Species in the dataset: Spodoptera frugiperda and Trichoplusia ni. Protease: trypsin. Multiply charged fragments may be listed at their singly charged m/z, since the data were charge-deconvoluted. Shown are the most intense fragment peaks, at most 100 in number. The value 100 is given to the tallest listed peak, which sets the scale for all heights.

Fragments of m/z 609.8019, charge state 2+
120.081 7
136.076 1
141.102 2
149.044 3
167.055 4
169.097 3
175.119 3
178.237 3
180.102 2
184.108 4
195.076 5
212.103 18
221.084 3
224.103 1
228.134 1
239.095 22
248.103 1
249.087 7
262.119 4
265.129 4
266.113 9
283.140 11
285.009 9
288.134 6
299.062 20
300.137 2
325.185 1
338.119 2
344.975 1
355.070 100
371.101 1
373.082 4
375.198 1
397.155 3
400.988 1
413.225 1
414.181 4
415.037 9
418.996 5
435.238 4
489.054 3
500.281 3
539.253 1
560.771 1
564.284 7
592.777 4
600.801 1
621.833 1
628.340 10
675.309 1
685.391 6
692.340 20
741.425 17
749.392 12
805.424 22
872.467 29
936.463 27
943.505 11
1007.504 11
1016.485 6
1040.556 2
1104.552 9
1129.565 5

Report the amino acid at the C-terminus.
Arginine, symbol R.

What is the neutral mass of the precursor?
Using (m/z − 1.00728) × 2, the mass is 1217.589 Da.

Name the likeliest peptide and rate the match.
NPAMLQELM(ox)R (0.99)

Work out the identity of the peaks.
- 175.119: y1
- 184.108: a2
- 195.076: b2-NH3
- 212.103: b2
- 265.129: b3-H2O
- 266.113: b3-NH3
- 283.140: b3
- 300.137: internal PAM
- 397.155: b4-NH3
- 413.225: internal PAML
- 414.181: b4
- 435.238: y3
- 500.281: y4-CH4SO
- 564.284: y4
- 600.801: precursor-H2O^2
- 628.340: y5-CH4SO
- 675.309: y5-NH3
- 692.340: y5
- 741.425: y6-CH4SO
- 805.424: y6
- 872.467: y7-CH4SO
- 936.463: y7
- 943.505: y8-CH4SO
- 1007.504: y8
- 1040.556: y9-CH4SO
- 1104.552: y9

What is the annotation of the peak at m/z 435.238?
m/z 435.238 is y3: the last 3 residues (LMR), charge 1+.

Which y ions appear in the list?
y1, y3, y4, y5, y6, y7, y8 and y9.

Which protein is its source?
Ubiquilin-4 (LOC118273975, A0A9R0DBW1, Spodoptera frugiperda), residues 201 to 210; the same sequence is also encoded elsewhere (other genes: 2).